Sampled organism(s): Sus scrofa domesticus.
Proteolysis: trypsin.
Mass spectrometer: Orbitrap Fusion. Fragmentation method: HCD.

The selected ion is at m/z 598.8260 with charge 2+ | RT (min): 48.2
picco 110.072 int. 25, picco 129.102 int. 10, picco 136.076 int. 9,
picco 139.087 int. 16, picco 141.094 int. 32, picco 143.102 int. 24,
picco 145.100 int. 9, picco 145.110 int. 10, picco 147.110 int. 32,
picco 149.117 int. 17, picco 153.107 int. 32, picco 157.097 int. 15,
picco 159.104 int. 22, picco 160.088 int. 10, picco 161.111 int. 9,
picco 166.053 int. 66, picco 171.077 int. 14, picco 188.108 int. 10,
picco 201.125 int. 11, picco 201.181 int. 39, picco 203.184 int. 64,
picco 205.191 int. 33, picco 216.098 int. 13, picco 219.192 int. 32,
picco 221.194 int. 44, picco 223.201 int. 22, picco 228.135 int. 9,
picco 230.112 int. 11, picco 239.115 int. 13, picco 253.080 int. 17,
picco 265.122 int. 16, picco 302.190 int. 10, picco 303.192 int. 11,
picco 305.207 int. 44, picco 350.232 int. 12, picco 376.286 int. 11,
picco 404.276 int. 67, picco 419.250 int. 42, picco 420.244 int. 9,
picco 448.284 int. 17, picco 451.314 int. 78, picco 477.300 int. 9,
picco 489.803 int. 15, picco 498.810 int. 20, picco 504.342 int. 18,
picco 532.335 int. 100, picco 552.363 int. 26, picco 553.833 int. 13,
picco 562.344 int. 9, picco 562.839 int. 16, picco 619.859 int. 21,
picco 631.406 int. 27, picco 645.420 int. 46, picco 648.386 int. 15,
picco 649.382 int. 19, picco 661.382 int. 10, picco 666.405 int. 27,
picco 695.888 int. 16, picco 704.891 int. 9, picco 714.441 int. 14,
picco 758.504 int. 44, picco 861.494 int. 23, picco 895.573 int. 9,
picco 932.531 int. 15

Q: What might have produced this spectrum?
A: [+304.2054]-NLVTEAVM[+15.9949]
ID confidence: 0.99
Close rivals: none found

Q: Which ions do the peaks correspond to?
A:
532.34  b2
166.05  y1
419.25  b1
631.41  b3
861.49  b5
504.34  a2
265.12  y2
932.53  b6
714.44  b4-H2O

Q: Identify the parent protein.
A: Glucose-6-phosphate isomerase (GPI, P08059), residues 58 to 65 (other genes whose proteins hold it: 1).

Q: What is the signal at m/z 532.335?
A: m/z: 532.335 | Ion: b2 | Description: the first 2 residues (NL), charge 1+

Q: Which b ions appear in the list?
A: b1, b2, b3, b5 and b6.